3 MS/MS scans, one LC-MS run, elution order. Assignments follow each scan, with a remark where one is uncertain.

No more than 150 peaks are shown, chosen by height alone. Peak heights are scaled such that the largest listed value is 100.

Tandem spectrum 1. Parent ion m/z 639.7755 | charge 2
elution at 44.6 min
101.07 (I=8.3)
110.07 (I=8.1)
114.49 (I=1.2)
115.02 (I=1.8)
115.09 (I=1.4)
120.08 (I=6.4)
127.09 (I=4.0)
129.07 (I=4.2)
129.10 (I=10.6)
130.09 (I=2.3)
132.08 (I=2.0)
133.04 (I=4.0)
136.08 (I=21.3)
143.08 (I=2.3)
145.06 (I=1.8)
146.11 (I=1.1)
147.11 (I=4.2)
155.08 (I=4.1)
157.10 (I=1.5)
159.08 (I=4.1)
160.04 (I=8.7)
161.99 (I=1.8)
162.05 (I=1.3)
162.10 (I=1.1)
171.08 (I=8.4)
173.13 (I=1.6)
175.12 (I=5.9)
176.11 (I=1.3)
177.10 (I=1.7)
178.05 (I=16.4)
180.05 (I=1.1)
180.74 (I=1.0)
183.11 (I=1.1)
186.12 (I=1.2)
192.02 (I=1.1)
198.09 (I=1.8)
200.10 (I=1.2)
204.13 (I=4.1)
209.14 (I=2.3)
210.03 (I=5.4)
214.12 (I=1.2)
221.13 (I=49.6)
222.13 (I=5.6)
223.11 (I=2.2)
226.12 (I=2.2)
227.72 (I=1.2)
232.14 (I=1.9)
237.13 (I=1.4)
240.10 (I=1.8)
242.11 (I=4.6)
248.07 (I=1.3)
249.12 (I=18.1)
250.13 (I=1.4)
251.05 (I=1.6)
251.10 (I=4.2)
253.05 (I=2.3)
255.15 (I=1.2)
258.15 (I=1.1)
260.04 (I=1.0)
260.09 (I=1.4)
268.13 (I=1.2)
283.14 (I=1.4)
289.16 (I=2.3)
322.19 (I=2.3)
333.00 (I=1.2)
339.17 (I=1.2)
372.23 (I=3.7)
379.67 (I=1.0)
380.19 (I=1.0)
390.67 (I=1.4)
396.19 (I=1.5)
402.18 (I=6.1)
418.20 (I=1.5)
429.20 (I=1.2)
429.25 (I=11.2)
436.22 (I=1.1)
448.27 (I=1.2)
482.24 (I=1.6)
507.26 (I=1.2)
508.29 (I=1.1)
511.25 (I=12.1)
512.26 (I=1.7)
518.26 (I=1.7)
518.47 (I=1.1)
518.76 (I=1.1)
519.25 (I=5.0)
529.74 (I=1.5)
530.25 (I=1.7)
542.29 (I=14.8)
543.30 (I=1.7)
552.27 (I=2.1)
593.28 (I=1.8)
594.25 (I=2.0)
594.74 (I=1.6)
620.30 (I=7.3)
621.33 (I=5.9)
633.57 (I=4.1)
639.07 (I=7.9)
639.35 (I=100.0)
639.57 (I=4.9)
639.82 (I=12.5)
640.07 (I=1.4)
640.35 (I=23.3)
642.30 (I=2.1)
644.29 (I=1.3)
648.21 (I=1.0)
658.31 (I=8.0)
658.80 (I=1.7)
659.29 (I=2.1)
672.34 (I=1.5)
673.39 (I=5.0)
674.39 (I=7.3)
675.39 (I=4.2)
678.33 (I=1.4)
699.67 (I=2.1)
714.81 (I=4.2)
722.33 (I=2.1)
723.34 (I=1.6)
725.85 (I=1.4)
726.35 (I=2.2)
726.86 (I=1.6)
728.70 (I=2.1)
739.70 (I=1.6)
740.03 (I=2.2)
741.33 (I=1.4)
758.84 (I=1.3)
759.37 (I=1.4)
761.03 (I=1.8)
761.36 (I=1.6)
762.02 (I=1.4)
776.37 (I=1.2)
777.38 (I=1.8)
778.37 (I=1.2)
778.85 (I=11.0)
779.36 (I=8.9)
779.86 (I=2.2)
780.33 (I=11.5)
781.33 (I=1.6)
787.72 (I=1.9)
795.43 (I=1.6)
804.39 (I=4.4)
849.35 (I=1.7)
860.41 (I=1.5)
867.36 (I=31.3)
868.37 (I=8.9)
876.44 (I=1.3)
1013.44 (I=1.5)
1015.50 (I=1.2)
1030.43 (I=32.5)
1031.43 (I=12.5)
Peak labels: 175.12 is y(1) +R, 232.14 is y(2) +G, 418.20 is y(3) +E(+57.02), 519.25 is y(4) +T, 620.30 is y(5) +T, 780.33 is y(6) +C(+57.02), 390.67 is y(6)^2, 867.36 is y(7) +S, 1030.43 is y(8) +Y, 249.12 is b(2) +TF, 849.35 is y(7)-18, 221.13 is a(2), 120.08 is F immonium, 133.04 is C(cam) immonium, 136.08 is Y immonium, 222.13 is a(2) iso1, 250.13 is b(2) iso1, 781.33 is y(6) iso1, 868.37 is y(7) iso1, 1031.43 is y(8) iso1
Top hit: TFYSC(+57.02)TTE(+57.02)GR [more likely than not, 70%]

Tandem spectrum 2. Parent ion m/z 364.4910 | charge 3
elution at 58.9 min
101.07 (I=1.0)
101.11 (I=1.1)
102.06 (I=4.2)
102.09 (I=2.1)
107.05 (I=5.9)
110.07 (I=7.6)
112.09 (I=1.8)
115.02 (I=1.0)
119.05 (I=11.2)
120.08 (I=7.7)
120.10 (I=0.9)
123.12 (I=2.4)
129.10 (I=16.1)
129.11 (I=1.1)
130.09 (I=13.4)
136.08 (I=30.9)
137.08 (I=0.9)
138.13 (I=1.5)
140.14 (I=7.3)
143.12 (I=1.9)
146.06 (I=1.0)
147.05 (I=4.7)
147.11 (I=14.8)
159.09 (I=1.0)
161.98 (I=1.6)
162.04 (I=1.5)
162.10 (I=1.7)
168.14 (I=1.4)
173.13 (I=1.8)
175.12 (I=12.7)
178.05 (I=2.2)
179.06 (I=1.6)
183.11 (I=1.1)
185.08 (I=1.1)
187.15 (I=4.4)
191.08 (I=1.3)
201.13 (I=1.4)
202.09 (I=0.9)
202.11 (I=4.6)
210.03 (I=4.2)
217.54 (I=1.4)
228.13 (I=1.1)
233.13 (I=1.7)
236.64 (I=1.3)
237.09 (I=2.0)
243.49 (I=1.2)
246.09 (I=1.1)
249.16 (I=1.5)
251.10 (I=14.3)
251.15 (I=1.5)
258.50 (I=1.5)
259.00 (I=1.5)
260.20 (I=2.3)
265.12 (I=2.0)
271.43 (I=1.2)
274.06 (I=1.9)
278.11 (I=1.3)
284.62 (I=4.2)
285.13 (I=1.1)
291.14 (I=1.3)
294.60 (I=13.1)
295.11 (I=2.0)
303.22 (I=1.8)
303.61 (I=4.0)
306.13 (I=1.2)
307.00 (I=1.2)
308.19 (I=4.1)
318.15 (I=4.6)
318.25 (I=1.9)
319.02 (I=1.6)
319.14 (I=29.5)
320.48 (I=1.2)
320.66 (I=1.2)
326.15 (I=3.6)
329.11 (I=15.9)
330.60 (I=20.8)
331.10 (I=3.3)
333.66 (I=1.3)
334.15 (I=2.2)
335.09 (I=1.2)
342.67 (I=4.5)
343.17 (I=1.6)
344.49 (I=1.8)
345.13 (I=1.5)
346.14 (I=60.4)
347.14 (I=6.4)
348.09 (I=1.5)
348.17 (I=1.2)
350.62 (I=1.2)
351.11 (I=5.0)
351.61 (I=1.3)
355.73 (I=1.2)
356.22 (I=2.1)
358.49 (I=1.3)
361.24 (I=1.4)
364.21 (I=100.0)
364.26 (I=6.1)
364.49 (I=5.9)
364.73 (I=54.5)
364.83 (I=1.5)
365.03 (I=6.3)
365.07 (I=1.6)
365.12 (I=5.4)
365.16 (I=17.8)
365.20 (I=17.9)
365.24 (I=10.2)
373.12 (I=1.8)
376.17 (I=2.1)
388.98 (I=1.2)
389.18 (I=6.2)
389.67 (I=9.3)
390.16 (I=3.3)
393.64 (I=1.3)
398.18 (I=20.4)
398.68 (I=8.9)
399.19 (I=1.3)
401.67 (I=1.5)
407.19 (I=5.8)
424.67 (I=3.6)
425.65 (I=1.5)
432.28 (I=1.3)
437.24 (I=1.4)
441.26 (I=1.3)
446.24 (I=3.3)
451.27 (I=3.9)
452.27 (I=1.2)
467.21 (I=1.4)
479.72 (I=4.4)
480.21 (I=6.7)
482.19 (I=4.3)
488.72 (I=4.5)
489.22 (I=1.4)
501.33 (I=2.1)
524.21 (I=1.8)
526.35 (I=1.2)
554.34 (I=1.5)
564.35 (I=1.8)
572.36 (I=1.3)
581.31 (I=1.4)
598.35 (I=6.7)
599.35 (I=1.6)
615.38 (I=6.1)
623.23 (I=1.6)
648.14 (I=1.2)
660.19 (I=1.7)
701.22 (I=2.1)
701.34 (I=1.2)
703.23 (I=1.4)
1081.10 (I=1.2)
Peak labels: 147.11 is y(1) +K, 260.20 is y(2) +L, 361.24 is y(3) +T, 432.28 is y(4) +A, 342.67 is y(6)^2 +VD(+37.95), 407.19 is y(7)^2 +E, 488.72 is y(8)^2 +Y, 326.15 is y(8)^3, 660.19 is b(5), 129.10 is y(1)-18, 130.09 is y(1)-17, 284.62 is y(5)-17^2, 333.66 is y(6)-18^2, 334.15 is y(6)-17^2, 398.18 is y(7)-18^2, 398.68 is y(7)-17^2, 479.72 is y(8)-18^2, 480.21 is y(8)-17^2, 251.10 is a(2), 358.49 is parent-18^3, 364.49 is parent^3, 101.11 is K immonium, 102.06 is E immonium, 136.08 is Y immonium, 137.08 is Y immonium iso1, 285.13 is y(5)-17^2 iso1, 343.17 is y(6)^2 iso1, 364.83 is parent^3 iso1, 489.22 is y(8)^2 iso1
Top hit: DYEVDATLK with a calcium ion in place of two protons (+37.947 Da); the site is not settled [highly likely, 90%]

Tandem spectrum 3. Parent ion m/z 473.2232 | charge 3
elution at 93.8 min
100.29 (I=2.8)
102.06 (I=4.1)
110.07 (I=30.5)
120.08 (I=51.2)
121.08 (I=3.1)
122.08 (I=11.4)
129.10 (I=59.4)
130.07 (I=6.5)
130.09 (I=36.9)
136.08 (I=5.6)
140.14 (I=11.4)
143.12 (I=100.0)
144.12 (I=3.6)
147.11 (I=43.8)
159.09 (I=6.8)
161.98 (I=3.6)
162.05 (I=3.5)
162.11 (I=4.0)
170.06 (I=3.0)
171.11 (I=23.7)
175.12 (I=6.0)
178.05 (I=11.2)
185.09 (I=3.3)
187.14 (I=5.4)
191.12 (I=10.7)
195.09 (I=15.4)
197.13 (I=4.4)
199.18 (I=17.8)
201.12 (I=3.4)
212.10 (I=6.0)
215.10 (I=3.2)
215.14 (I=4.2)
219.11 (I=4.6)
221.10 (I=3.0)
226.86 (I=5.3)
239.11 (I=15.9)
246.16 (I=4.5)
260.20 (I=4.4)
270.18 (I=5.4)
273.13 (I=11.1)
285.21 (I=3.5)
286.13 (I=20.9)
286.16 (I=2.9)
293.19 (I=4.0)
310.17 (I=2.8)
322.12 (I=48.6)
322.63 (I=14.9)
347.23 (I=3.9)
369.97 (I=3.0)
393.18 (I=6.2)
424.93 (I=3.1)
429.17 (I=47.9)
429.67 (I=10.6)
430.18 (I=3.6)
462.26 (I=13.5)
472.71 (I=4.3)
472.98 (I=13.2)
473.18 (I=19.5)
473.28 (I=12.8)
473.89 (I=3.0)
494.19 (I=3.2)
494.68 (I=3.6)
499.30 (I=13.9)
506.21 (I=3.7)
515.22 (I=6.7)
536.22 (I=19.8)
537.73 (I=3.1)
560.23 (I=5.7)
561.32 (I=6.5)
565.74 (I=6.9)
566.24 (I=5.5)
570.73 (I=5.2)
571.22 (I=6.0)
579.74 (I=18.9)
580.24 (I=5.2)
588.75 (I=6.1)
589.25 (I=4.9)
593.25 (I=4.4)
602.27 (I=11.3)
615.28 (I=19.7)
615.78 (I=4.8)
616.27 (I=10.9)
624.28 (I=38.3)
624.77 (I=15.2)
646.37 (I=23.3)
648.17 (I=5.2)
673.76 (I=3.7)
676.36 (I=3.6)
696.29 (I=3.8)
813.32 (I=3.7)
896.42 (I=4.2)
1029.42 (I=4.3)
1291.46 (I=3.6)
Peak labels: 147.11 is y(1) +K, 260.20 is y(2) +I, 347.23 is y(3) +S, 462.26 is y(4) +D, 561.32 is y(5) +V, 676.36 is y(6) +D, 515.22 is y(9)^2 +TD(+37.95)V, 588.75 is y(10)^2 +F, 624.28 is y(11)^2 +A, 171.11 is b(2) +GL, 129.10 is y(1)-18, 130.09 is y(1)-17, 506.21 is y(9)-18^2, 615.28 is y(11)-18^2, 143.12 is a(2), 120.08 is F immonium, 121.08 is F immonium iso1, 144.12 is a(2) iso1, 589.25 is y(10)^2 iso1, 615.78 is y(11)-18^2 iso1, 624.77 is y(11)^2 iso1
Top hit: GLAFTDVDVDSIK plus a calcium ion in place of two protons (+37.947 Da), site not determined [highly likely, 90%]

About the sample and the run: Protein cleavage by trypsin. The data come from Q Exactive.